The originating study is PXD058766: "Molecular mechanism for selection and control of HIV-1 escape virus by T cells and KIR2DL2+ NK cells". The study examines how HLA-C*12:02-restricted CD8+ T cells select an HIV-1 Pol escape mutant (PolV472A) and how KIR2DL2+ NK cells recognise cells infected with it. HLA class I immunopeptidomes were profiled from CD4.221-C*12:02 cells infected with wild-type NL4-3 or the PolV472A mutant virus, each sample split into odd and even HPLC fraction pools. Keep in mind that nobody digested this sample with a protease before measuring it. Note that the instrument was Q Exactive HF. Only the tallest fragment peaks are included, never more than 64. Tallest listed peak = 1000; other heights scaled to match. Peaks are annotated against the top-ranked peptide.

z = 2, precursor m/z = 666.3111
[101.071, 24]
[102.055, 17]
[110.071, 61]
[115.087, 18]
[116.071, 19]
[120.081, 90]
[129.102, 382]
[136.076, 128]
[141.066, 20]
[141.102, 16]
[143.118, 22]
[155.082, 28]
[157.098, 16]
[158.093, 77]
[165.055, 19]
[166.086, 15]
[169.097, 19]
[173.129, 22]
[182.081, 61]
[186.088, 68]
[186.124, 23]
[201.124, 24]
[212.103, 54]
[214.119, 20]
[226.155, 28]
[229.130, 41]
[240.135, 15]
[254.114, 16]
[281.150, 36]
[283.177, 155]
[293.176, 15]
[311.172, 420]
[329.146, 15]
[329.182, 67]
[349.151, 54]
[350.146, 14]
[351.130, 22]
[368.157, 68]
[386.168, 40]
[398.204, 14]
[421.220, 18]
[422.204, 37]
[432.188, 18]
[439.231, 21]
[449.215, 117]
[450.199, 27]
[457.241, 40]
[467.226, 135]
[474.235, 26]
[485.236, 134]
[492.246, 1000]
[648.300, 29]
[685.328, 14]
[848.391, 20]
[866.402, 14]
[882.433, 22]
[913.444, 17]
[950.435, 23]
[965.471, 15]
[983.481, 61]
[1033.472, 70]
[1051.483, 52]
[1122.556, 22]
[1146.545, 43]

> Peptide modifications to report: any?
No, there is none to report.

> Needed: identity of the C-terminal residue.
Tyrosine, symbol Y.

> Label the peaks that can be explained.
182.08 y1; 281.15 y2; 398.20 y6++; 882.43 y7; 983.48 y8; 492.25 y8++; 1146.55 y9; 186.09 b2; 349.15 b3; 450.20 b4; 950.44 b8; 1051.48 b9; 965.47 y8-H2O; 432.19 b4-H2O; 1033.47 b9-H2O; 158.09 a2; 422.20 a4; 173.13 internal TV-CO; 201.12 internal TV; 311.17 internal QTV-H2O; 329.18 internal QTV; 474.24 internal TSRE; 101.07 imm(Q); 102.06 imm(E); 136.08 imm(Y)

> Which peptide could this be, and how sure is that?
1. NAYTSREQTVY (90%)

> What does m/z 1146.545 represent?
mz=1146.545; ion=y9; description=the last 9 residues (YTSREQTVY), charge 1+

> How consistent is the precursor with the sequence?
By calculation the m/z is 666.3149, which means an error of -5.8 ppm.

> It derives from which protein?
Mitochondrial-processing peptidase subunit beta (PMPCB, O75439, Homo sapiens), residues 131 to 141.

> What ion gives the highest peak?
At m/z 492.246 the ion is y8++, which denotes the last 8 residues (TSREQTVY), charge 2+.